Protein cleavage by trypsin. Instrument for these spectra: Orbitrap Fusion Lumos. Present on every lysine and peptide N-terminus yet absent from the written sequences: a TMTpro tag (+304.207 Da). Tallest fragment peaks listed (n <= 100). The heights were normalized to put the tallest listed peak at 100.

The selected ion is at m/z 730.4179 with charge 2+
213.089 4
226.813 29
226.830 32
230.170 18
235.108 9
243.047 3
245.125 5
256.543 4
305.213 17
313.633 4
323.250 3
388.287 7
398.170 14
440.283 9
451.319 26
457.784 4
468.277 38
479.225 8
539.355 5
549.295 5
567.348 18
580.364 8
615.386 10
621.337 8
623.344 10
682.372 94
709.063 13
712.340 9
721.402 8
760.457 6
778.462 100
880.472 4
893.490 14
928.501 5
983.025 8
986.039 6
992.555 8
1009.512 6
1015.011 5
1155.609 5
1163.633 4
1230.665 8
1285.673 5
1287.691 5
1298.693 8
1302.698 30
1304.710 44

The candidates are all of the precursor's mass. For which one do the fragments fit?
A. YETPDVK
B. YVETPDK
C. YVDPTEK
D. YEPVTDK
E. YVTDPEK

C, which is YVDPTEK.

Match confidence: 0.95
Marked peaks: y1+ = 451.319, y2+ = 580.364, y4+ = 778.462, y5+ = 893.490, y6+ = 992.555, b1+ = 468.277, b2+ = 567.348, b3+ = 682.372, b5+ = 880.472, b6+ = 1009.512, y4-H2O+ = 760.457, a1+ = 440.283, a2+ = 539.355, internal DP = 213.089, whole tag = 305.213